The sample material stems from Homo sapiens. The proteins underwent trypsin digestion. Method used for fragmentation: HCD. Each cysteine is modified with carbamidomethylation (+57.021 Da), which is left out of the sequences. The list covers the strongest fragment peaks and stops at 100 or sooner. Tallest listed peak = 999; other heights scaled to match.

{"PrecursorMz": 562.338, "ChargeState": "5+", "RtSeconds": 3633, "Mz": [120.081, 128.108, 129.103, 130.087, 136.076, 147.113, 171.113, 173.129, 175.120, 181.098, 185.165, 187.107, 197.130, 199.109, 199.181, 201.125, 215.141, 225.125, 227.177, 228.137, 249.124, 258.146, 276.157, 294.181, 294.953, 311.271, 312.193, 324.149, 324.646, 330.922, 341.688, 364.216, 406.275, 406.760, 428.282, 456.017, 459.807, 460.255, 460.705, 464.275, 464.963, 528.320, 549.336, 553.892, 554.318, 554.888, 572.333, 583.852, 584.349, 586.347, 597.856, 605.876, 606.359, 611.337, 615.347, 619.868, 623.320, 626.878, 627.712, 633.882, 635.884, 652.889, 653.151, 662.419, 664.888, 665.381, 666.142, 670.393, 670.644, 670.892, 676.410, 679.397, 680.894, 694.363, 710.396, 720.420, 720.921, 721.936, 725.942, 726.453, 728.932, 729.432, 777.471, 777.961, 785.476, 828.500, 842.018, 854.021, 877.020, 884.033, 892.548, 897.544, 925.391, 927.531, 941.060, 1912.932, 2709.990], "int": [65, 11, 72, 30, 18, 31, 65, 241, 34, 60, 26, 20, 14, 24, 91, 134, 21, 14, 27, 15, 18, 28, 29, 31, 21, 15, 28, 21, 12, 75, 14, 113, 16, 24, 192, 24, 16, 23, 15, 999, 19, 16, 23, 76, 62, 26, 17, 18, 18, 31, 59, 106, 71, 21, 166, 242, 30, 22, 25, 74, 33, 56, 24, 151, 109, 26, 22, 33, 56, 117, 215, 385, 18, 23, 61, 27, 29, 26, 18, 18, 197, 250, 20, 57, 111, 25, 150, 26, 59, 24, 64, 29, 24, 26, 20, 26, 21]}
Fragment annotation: 129.103 (y1-18), 130.087 (y1-17), 147.113 (y1), 171.113 (int. PT-28), 173.129 (a2), 181.098 (int. PT-18), 187.107 (int. VS), 197.130 (int. TL-18), 199.109 (int. PT), 199.181 (int. LL-28), 201.125 (b2), 215.141 (int. TL), 227.177 (int. LL), 258.146 (y2-18), 276.157 (y2), 294.181 (int. PTL-18), 312.193 (int. PTL), 406.760 (b7(2+)), 464.275 (b8(2+)), 554.318 (b10-18(2+)), 586.347 (y9(2+)), 619.868 (b11(2+)), 626.878 (y10-18(2+)), 627.712 (y16(3+)), 635.884 (y10(2+)), 670.393 (y11-18(2+)), 676.410 (b12(2+)), 679.397 (y11(2+)), 720.420 (y12-17(2+)), 720.921 (y12-17(2+) 13C), 725.942 (b13(2+)), 728.932 (y12(2+)), 729.432 (y12(2+) 13C), 785.476 (y13(2+)), 842.018 (y14(2+)), 884.033 (y15-17(2+)), 892.548 (y15(2+)), 941.060 (y16(2+))
What it could be: {"SLVTVRRDPTLLVSVVRIIEREEK": "very high"}
Modified residues: none | Monoisotopic mass: 2806.6393 Da | Share of listed intensity explained: 61% | Bonds covered: 12 of 23 | Protein match: Exocyst complex component 3 (EXOC3, O60645) | Residues whose order the peaks leave open: S1-L2, V3-R7, V16-E22